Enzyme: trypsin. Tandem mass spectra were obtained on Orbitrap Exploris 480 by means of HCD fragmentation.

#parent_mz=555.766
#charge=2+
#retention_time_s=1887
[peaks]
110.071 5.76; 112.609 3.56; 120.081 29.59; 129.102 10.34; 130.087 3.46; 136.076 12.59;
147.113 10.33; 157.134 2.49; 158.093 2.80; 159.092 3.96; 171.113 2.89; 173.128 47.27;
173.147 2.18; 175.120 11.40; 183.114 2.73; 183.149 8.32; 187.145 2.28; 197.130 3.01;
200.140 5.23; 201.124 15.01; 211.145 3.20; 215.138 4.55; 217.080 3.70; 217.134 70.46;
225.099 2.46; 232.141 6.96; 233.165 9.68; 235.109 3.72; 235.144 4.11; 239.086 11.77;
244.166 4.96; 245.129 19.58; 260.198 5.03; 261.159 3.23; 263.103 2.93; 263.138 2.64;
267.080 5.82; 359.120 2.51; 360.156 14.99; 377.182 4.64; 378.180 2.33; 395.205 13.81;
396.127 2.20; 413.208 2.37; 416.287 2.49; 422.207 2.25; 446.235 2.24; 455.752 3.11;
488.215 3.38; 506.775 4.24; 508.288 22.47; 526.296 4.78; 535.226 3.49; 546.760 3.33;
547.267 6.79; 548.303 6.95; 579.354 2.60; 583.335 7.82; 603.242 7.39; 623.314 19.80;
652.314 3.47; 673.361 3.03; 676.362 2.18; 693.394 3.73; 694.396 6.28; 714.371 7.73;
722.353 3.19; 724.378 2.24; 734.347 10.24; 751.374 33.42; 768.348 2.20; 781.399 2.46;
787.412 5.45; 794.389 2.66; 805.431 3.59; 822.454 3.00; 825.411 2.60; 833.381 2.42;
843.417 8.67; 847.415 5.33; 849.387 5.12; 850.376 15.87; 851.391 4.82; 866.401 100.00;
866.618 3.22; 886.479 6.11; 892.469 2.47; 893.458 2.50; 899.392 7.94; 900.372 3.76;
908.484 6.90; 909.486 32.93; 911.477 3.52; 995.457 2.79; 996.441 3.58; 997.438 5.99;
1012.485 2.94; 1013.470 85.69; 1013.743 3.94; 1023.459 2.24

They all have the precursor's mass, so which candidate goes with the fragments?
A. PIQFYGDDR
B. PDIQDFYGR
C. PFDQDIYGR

C

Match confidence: 99%
Fragment ions: immonium F at 120.08, immonium Y at 136.08, y(1)-NH3 at 158.09, y(1) at 175.12, a(2) at 217.13, y(2) at 232.14, int FD-CO at 235.11, b(2) at 245.13, int FD at 263.10, int DQD at 359.12, b(3) at 360.16, y(3)-NH3 at 378.18, y(3) at 395.21, b(4) at 488.22, y(4) at 508.29, prec-H2O^2 at 546.76, b(5) at 603.24, y(5) at 623.31, y(6)-NH3 at 734.35, y(6) at 751.37, y(7) at 866.40, y(8)-H2O at 995.46, y(8)-NH3 at 996.44, y(8) at 1013.47